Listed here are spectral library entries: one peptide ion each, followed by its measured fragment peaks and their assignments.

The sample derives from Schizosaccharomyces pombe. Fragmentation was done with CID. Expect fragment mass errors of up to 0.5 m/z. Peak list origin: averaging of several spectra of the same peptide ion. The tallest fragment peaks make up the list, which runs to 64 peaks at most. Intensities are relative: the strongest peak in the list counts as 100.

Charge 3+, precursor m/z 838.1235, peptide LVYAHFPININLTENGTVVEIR
  288.20;12 y2
  417.30;22 y3
  516.40;50 y4
  517.40;8 y4+i
  585.00;7 b10(2+)
  615.50;13 y5
  641.80;8 b11(2+)
  690.10;7
  698.50;30 b12(2+) or y6-H2O
  716.50;8 y6
  731.40;7 b6
  740.20;11
  741.30;12
  749.00;16 b13(2+)
  755.60;6 y7-H2O
  773.50;17 y7
  779.40;8
  804.60;17 b14-H2O(2+)
  811.50;9
  813.60;24 b14(2+)
  817.00;11
  820.60;14
  821.20;10
  824.60;11
  826.50;60
  828.50;8 b7
  870.60;15 b15(2+)
  887.40;22 y8
  888.60;7 y8+i
  889.90;7 b16-H2O(2+)
  896.30;8
  899.20;11 b16(2+)
  940.90;11
  941.60;7 b8
  949.70;12 b17(2+)
  966.60;17
  982.10;12
  990.20;44 b18-H2O(2+)
  991.10;15
  999.20;100 b18(2+)
  1000.00;19
  1015.80;16
  1016.50;18 y9
  1021.50;9
  1031.10;7
  1039.80;24 b19-H2O(2+)
  1040.70;11
  1048.80;47 b19(2+)
  1049.60;11
  1054.10;14
  1066.80;16
  1072.90;23
  1099.50;7
  1100.70;7
  1104.30;13 b20-H2O(2+)
  1105.30;8
  1113.30;29 b20(2+)
  1114.20;10
  1117.60;19 y10
  1118.50;7 y10+i
  1160.90;17
  1161.70;9
  1168.60;10 b10
  1169.80;36 b21(2+)
Estimated confidence: near certain

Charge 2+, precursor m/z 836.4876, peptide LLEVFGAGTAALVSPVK
  343.30;21 y3
  412.30;5 y4-H2O
  430.30;82 y4
  455.30;4 b4
  529.40;10 y5
  602.40;7 b5
  642.50;11 y6
  659.40;4 b6
  702.40;3 a7
  712.50;4 b7-H2O
  713.50;20 y7
  714.60;4 y7+i
  723.60;3 y15(2+)
  730.40;17 b7
  759.40;4 a8
  766.50;4 y8-H2O
  769.50;4 b8-H2O
  775.00;4
  784.40;22 y8
  785.50;4 y8+i
  787.30;7 b8
  788.40;3 b8+i
  800.70;9
  801.50;15
  804.30;5
  805.20;5
  811.00;7
  811.40;3
  818.30;14
  823.30;6
  824.50;10
  827.50;14 precursor-H2O(2+)
  870.60;6 b9-H2O
  885.50;12 y9
  888.40;5 b9
  924.60;7 y10-H2O
  941.40;13 b10-H2O
  942.50;32 y10
  943.60;7 y10+i
  959.50;8 b10
  985.50;3
  995.70;3 y11-H2O
  1012.50;6 b11-H2O
  1013.60;10 y11
  1014.40;3 y11+i
  1030.50;8 b11
  1052.60;7 y12-H2O
  1070.60;30 y12
  1071.60;6 y12+i
  1095.70;3
  1125.60;6 b12-H2O
  1129.50;3
  1143.50;11 b12
  1199.60;5 y13-H2O
  1217.60;20 y13
  1224.60;44 b13-H2O
  1225.60;8 b13-H2O+i
  1242.60;100 b13
  1243.60;18 b13+i
  1311.60;15 b14-H2O
  1316.80;5 y14
  1329.60;50 b14
  1330.70;11 b14+i
  1525.80;6 b16
Estimated confidence: near certain

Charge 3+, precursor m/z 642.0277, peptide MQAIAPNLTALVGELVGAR
  246.30;9 y2
  303.20;39 y3
  364.00;6
  402.30;23 y4
  442.20;5
  444.10;8 b4
  461.40;4
  497.20;9
  498.20;4
  506.90;5
  515.20;14 b5 or y5
  546.10;4
  548.70;4
  562.80;26 b11(2+)
  578.00;5
  582.00;6
  596.30;4
  598.10;9
  605.20;5
  606.10;9
  607.00;16
  610.20;4
  612.10;56
  612.80;16 b12(2+)
  614.90;6
  616.80;5
  622.10;7
  624.30;26
  625.10;7
  627.70;10
  630.20;11
  631.40;7
  633.00;13
  683.40;5 y7-H2O
  701.40;33 y7
  702.50;6 y7+i
  704.50;6
  705.60;12 y14(2+) or b14(2+)
  709.50;5
  741.00;7 y15(2+)
  747.50;4
  762.10;64 b15(2+)
  780.60;7
  784.00;5
  797.40;6 y16(2+)
  800.50;9 y8
  806.80;5
  811.60;100 b16(2+)
  812.50;19
  819.30;5
  824.20;7
  830.80;6
  833.00;7 y17(2+)
  839.80;48 b17(2+)
  840.40;26
  842.10;4
  862.90;5
  875.20;22
  876.20;11
  888.40;7
  913.60;6 y9
  1011.30;6
  1124.90;5
  1223.60;5 b12
Estimated confidence: near certain

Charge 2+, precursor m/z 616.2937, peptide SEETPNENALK
  189.10;4 a2
  199.10;2
  213.10;2
  217.10;15 b2
  231.10;2
  260.10;1
  310.10;1
  328.10;2
  331.20;2 y3
  346.10;13 b3
  384.60;2
  393.30;15 y7(2+)
  401.80;1
  429.10;8 b4-H2O
  443.90;2
  445.30;7 y4
  446.50;2
  447.20;22 b4
  448.20;2 b4+i
  490.50;10
  499.20;13 y9-H2O(2+)
  508.30;9 y9(2+)
  544.00;2
  553.10;2
  563.30;4
  563.90;2
  572.40;1
  573.70;2
  574.60;2
  580.00;3
  580.70;2
  584.40;3
  587.00;1
  589.50;7
  590.50;2
  592.80;1
  594.00;4
  594.80;2
  597.80;5
  598.50;26
  599.40;6
  607.50;100 precursor-H2O(2+)
  608.50;13
  633.30;1
  688.30;3 y6
  738.30;2
  769.10;1
  785.40;96 y7
  786.40;16 y7+i
  787.30;2 b7
  851.30;3
  886.40;65 y8
  887.50;12 y8+i
  954.30;1
  972.40;2 b9
  997.30;5
  998.40;1
  1015.50;36 y9
  1016.30;6
  1050.40;1
  1067.50;4 b10-H2O
  1068.30;2 b10-H2O+i
  1085.30;8
  1086.40;4
Estimated confidence: near certain